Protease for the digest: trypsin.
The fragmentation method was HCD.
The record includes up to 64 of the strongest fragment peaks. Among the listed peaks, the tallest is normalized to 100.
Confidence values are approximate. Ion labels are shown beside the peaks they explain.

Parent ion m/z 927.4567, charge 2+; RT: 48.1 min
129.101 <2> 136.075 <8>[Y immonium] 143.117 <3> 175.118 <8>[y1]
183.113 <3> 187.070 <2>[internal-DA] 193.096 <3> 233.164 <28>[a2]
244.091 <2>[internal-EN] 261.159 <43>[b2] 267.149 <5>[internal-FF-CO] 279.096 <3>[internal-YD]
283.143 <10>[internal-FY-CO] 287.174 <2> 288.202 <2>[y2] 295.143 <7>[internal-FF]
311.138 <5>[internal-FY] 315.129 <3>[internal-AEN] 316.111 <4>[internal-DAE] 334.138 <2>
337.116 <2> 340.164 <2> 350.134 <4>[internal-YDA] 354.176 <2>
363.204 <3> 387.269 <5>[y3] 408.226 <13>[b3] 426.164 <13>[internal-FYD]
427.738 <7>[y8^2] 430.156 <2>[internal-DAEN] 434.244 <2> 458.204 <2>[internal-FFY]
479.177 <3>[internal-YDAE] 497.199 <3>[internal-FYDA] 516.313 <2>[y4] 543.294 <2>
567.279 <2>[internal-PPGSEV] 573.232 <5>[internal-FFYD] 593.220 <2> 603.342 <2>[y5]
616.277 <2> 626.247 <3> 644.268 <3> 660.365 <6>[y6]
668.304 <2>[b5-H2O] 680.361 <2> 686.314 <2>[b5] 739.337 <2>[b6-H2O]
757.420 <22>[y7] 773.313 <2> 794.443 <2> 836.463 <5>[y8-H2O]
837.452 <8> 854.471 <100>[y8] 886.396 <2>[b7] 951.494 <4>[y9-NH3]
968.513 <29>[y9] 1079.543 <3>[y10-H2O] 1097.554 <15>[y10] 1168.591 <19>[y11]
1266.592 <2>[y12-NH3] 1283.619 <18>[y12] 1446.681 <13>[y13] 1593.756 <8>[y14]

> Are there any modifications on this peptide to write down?
No reportable modification.

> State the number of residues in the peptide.
Its length is 16 residues.

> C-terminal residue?
Arginine (R).

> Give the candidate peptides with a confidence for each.
IFFYDAENPPGSEVLR (0.99)

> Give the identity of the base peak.
The ion y8 gives the peak at m/z 854.471; it corresponds to the last 8 residues (PPGSEVLR), charge 1+.